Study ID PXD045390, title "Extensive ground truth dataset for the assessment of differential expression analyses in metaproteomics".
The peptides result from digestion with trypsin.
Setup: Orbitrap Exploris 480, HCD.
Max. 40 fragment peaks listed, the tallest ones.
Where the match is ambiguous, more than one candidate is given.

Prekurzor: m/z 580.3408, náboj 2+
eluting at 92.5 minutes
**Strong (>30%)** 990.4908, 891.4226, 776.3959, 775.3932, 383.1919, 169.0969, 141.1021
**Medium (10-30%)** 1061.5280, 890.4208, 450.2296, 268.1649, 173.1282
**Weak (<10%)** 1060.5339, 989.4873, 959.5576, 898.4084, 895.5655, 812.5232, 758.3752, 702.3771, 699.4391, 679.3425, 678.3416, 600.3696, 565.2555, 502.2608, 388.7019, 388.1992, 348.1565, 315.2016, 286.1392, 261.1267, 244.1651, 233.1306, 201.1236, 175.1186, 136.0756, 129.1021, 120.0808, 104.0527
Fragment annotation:
ion	m/z
a2	173.1282
y7	699.4391
y8	812.5232
y6	600.3696
y2	244.1651
y9	959.5576
b3	348.1565
b2	201.1236
y1-H2O	129.1021
immonium M	104.0527
y3	315.2016
y9-CH4SO	895.5655
Interpretation: SLM[+15.9949]LVTALAPK
Match probability: 90%
PTMs: oxidation on M3; Elemental formula: C52H94N12O15S; Error: -1.0 ppm; Explained intensity: 13%; Residues whose order the peaks leave open: S1-L2, T6-L8, P10-K11